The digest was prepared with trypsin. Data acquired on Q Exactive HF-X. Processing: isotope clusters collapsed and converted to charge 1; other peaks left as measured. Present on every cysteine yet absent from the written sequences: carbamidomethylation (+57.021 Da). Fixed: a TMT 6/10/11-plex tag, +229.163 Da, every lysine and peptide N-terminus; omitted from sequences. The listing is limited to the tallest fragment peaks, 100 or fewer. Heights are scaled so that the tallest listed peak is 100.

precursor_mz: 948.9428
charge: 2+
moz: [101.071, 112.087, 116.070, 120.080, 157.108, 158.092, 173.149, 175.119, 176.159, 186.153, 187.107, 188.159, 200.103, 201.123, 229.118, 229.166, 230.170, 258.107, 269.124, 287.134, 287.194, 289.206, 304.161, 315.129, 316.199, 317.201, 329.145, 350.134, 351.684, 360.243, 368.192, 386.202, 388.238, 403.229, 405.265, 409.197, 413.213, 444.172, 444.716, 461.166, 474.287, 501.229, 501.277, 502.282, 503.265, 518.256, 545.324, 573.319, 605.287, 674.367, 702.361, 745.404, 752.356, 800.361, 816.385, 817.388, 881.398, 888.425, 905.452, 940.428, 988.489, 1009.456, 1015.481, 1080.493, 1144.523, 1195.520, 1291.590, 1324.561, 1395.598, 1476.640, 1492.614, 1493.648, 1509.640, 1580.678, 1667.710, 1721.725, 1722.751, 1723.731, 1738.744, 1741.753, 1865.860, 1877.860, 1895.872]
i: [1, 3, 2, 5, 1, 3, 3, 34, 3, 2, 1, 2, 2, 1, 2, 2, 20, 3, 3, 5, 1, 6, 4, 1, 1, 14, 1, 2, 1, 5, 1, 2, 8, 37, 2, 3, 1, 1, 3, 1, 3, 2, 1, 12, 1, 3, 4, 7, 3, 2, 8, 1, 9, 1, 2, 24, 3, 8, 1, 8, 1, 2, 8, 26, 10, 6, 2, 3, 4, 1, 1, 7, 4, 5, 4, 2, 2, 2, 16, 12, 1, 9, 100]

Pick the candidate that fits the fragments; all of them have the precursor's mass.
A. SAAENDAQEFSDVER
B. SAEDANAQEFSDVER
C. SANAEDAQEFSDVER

Answer C: SANAEDAQEFSDVER. Looking at matched b and y ions, we get 18 for A, 16 for B and 22 for C.

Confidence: firm
Fragment matches: 101.071 [Q immonium]; 112.087 [R-NH3 immonium]; 120.080 [F immonium]; 157.108 [y1-H2O]; 158.092 [y1-NH3]; 175.119 [y1]; 200.103 [AQ internal]; 201.123 [VE-CO internal]; 229.118 [VE internal]; 230.170 [whole tag]; 258.107 [QE internal]; 287.134 [y2-NH3]; 289.206 [a1]; 304.161 [y2]; 315.129 [NAE internal]; 317.201 [b1]; 329.145 [AQE internal]; 350.134 [FSD internal]; 360.243 [a2]; 386.202 [y3-NH3]; 388.238 [b2]; 403.229 [y3]; 444.172 [EDAQ internal]; 474.287 [a3]; 501.229 [y4-NH3]; 502.282 [b3]; 518.256 [y4]; 545.324 [a4]; 573.319 [b4]; 605.287 [y5]; 674.367 [a5]; 702.361 [b5]; 752.356 [y6]; 800.361 [b6-NH3]; 817.388 [b6]; 881.398 [y7]; 888.425 [b7]; 940.428 [p-NH3(2+)]; 1009.456 [y8]; 1080.493 [y9]; 1195.520 [y10]; 1324.561 [y11]; 1395.598 [y12]; 1476.640 [b12-H2O]; 1492.614 [y13-NH3]; 1509.640 [y13]; 1580.678 [y14]; 1722.751 [b14]